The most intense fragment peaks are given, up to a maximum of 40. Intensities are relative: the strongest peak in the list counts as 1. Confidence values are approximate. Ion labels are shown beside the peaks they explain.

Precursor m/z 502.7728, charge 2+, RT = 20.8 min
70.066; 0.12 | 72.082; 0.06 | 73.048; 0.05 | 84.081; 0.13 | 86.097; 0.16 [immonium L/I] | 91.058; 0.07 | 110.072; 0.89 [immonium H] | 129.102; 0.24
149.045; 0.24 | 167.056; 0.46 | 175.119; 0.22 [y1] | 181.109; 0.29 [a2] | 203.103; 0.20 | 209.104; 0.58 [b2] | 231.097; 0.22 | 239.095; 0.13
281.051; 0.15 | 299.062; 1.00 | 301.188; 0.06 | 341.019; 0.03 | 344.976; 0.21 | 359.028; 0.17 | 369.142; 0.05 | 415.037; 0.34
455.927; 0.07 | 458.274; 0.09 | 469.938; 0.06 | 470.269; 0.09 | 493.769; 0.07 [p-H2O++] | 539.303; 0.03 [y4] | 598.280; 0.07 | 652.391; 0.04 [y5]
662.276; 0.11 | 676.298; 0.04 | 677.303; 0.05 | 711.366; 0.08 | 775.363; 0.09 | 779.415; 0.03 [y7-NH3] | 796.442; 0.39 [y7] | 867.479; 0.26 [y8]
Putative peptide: HAGSLINHR 0.99
Modifications: none
Molecular formula: C42H69N17O12
Theoretical neutral mass: 1003.5312 Da
Share of listed intensity explained: 39%
Bond coverage: 5 of 8
Source protein: Zinc finger protein 646 (Zfp646, Q6NV66)
Observed mass: 1003.531 Da
Order not fixed by the main ion series: G3-S4, I6-H8

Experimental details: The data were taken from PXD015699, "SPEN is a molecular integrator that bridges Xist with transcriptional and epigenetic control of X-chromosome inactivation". The specimen is from Mus musculus. Conditions of this sample: material: nuclear extract; extract: GFP-trap immunoprecipitate. Proteins were cut into peptides with trypsin. Instrument and fragmentation method: Q Exactive HF-X, HCD.